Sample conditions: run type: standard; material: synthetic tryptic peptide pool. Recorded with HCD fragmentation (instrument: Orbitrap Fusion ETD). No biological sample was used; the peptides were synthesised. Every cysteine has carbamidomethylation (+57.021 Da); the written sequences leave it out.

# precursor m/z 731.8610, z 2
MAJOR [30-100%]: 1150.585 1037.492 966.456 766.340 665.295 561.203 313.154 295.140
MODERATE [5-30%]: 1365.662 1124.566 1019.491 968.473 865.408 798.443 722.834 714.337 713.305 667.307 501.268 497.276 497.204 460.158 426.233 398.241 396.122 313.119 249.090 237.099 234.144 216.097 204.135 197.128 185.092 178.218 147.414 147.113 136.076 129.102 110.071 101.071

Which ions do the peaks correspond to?
y1+ at 147.113 | y2+ at 234.144 | y6+ at 665.295 | y7+ at 766.340 | y8+ at 865.408 | y9+ at 966.456 | y10+ at 1037.492 | y11+ at 1150.585 | y13+ at 1365.662 | b2+ at 185.092 | b3+ at 313.154 | b4+ at 426.233 | b5+ at 497.276 | b8+ at 798.443 | y1-H2O+ at 129.102 | y10-H2O+ at 1019.491 | b3-H2O+ at 295.140 | a4+ at 398.241 | SQ internal at 216.097 | immonium Q at 101.071

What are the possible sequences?
PSQIATVTGNMESK
Est. probability: 0.99
Lower-ranked matches: -

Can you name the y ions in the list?
y1, y2, y6, y7, y8, y9, y10, y11 and y13.